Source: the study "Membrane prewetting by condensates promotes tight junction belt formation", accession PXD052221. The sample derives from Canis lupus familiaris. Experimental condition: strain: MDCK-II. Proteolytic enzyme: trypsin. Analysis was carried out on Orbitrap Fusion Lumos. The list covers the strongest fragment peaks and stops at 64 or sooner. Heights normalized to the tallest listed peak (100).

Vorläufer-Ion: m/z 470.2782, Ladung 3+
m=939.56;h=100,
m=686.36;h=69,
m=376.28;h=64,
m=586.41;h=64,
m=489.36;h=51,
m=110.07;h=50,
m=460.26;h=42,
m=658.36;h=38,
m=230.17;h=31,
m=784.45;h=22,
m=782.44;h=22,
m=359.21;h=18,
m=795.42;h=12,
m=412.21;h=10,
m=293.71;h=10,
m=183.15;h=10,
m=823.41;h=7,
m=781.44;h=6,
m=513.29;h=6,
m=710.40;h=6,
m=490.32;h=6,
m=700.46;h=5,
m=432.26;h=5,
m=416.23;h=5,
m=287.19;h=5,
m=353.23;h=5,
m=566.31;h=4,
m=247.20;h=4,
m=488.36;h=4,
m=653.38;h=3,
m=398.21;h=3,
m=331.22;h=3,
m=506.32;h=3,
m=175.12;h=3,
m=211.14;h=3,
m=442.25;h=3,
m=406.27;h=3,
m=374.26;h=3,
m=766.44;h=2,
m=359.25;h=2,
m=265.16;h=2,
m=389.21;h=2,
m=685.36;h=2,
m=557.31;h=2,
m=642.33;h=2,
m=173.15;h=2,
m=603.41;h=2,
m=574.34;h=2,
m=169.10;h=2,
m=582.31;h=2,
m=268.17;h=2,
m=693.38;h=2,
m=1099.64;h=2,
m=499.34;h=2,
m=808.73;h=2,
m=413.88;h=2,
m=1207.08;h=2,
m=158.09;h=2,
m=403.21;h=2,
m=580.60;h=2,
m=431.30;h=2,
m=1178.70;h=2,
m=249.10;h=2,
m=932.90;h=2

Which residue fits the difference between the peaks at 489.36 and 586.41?
That is a gap of 97.05, so it matches proline (P) (residue mass 97.05).

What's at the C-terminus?
Lysine (K)

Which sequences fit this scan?
[TMT6plex]-ETPEHPLK[TMT6plex] [very high]

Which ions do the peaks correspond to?
376.28 = y1 | 489.36 = y2 | 586.41 = y3 | 293.71 = y3(2+) | 359.21 = b1 | 460.26 = b2 | 557.31 = b3 | 686.36 = b4 | 823.41 = b5 | 412.21 = b5(2+) | 359.25 = y1-17 | 442.25 = b2-18 | 403.21 = b5-18(2+) | 331.22 = a1 | 432.26 = a2 | 658.36 = a4 | 795.42 = a5 | 183.15 = internal PL-28 | 211.14 = internal PL | 110.07 = H immonium | 230.17 = cleaved tag

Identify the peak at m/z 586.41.
The ion y3 accounts for m/z 586.41: the last 3 residues (PLK), charge 1+.

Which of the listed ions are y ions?
y1, y2 and y3.

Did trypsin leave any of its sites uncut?
The peptide contains none.